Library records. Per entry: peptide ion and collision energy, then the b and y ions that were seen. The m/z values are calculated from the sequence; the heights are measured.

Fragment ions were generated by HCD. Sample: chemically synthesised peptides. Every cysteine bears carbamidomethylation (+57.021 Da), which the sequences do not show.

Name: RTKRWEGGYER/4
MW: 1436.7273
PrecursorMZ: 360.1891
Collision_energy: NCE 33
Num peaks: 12
175.119 70 y1
258.156 4 b2
271.680 11 b4++
304.162 100 y2
364.719 5 b5++
386.251 8 b3
429.241 7 b6++
457.751 14 b7++
467.225 26 y3
486.262 39 b8++
524.246 17 y4
581.268 10 y5

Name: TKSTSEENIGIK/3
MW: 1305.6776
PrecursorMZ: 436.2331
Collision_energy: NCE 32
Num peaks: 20
147.113 66 y1
215.655 1 y4++
230.150 20 b2
253.134 1 b5++
260.197 19 y2
317.182 7 b3
317.218 100 y3
317.656 2 b6++
418.230 15 b4
430.302 39 y4
505.262 13 b5
544.345 49 y5
603.322 2 y11++
634.304 14 b6
673.388 47 y6
763.347 7 b7
802.430 14 y7
877.390 12 b8
889.463 5 y8
1077.542 1 y10

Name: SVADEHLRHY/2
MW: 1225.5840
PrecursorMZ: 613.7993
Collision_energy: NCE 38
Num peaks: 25
182.081 8 y1
187.108 95 b2
258.145 11 b3
319.140 35 y2
320.140 4 b6++
363.196 23 y5++
373.172 9 b4
427.717 18 y6++
454.733 6 b8++
475.241 42 y3
485.230 19 y7++
502.214 3 b5
520.749 45 y8++
523.262 7 b9++
570.283 8 y9++
588.325 57 y4
639.273 13 b6
725.384 64 y5
752.357 7 b7
854.427 56 y6
908.458 22 b8
969.454 46 y7
1040.491 100 y8
1045.517 2 b9
1139.559 1 y9

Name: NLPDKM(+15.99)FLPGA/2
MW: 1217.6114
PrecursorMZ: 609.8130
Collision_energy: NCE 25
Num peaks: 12
228.134 19 b2
244.129 100 y3
325.187 2 b3
357.213 3 y4
431.710 2 b7++
488.252 3 b8++
496.250 79 y9++
536.778 2 b9++
862.413 9 b7
894.439 2 y8
975.497 76 b8
991.492 53 y9

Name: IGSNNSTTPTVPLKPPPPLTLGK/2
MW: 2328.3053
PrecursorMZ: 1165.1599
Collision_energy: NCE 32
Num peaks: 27
147.113 1 y1
171.113 1 b2
204.134 4 y2
258.145 2 b3
317.218 4 y3
372.188 2 b4
418.266 5 y4
486.231 5 b5
573.263 3 b6
628.403 5 y6
629.400 3 y12++
674.310 2 b7
725.456 18 y7
775.358 4 b8
777.984 3 y15++
822.508 20 y8
919.561 100 y9
1047.656 5 y10
1072.527 7 b11
1080.107 2 y21++
1160.740 2 y11
1257.793 38 y12
1356.861 3 y13
1507.812 2 b15
1554.962 23 y15
1656.009 3 y16
1757.057 2 y17

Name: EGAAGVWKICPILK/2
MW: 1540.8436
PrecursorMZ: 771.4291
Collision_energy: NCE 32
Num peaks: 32
147.113 39 y1
187.071 22 b2
258.108 43 b3
260.197 52 y2
329.146 7 b4
373.281 4 y3
386.167 23 b5
470.334 54 y4
485.235 22 b6
529.315 12 y8++
536.766 6 b10++
578.849 3 y9++
585.292 6 b11++
607.360 16 y10++
630.364 46 y5
641.834 3 b12++
642.878 20 y11++
671.315 13 b7
678.397 11 y12++
706.908 10 y13++
743.448 49 y6
799.410 11 b8
871.543 54 y7
912.494 22 b9
1057.623 100 y8
1072.524 27 b10
1156.691 15 y9
1169.577 2 b11
1213.713 31 y10
1282.661 12 b12
1284.750 10 y11
1395.745 4 b13

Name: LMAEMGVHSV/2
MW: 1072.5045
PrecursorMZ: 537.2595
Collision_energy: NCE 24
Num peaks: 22
118.086 1 y1
205.118 2 y2
245.132 40 b2
315.157 1 y6++
316.169 10 b3
342.177 9 y3
379.679 1 y7++
415.197 3 y8++
435.204 1 b8++
441.246 2 y4
445.212 7 b4
478.720 1 b9++
480.717 8 y9++
498.267 14 y5
576.252 2 b5
629.308 18 y6
633.273 1 b6
732.342 1 b7
758.350 17 y7
829.387 100 y8
869.401 2 b8
960.428 13 y9

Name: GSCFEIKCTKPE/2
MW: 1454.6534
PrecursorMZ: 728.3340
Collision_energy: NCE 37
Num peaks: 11
148.060 4 y1
245.113 100 y2
305.091 11 b3
373.208 4 y3
474.256 3 y4
581.202 7 b5
634.286 7 y5
762.381 9 y6
875.466 6 y7
982.412 4 b8
1004.508 4 y8

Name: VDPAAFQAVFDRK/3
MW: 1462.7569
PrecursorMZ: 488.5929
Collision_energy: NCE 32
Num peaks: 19
147.113 32 y1
152.111 6 y2++
215.103 39 b2
283.158 9 y4++
303.214 28 y2
332.692 9 y5++
418.241 16 y3
505.775 8 y8++
541.293 26 y9++
565.309 100 y4
576.812 33 y10++
625.338 88 y11++
664.378 50 y5
682.852 12 y12++
735.415 70 y6
863.473 43 y7
1010.542 22 y8
1081.579 28 y9
1152.616 12 y10

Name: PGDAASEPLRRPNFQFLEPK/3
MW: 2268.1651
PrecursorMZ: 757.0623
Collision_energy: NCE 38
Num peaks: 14
147.113 34 y1
155.081 11 b2
187.108 5 y3++
244.166 100 y2
270.108 30 b3
341.146 11 b4
412.183 7 b5
754.884 4 b14++
818.913 15 b15++
821.465 9 y13++
892.447 15 b16++
948.989 17 b17++
1013.511 61 b18++
1086.563 11 y19++

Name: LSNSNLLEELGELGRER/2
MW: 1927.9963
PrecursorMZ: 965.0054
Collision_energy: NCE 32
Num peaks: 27
175.119 100 y1
201.123 7 b2
304.162 22 y2
315.166 19 b3
402.198 7 b4
465.262 5 y8++
516.241 29 b5
517.284 5 y4
529.783 16 y9++
594.304 14 y10++
629.325 39 b6
630.368 57 y5
650.846 18 y11++
707.388 18 y12++
764.410 17 y13++
807.926 21 y14++
816.432 27 y7
864.947 23 y15++
871.452 14 b8
908.463 15 y16++
929.516 49 y8
1000.495 8 b9
1058.559 36 y9
1170.600 50 b11
1187.601 14 y10
1300.686 22 y11
1754.892 7 b16

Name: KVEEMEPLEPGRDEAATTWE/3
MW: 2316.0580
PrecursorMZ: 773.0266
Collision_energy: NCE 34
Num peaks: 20
148.060 79 y1
228.171 12 b2
334.140 100 y2
357.213 18 b3
422.199 7 b7++
435.187 8 y3
486.256 17 b4
617.296 41 b5
746.339 78 b6
755.864 8 b13++
820.385 17 b14++
843.392 7 b7
855.904 14 b15++
891.422 30 b16++
941.946 23 b17++
956.476 17 b8
992.470 22 b18++
1085.510 19 b19++
1085.518 19 b9
1232.554 12 y11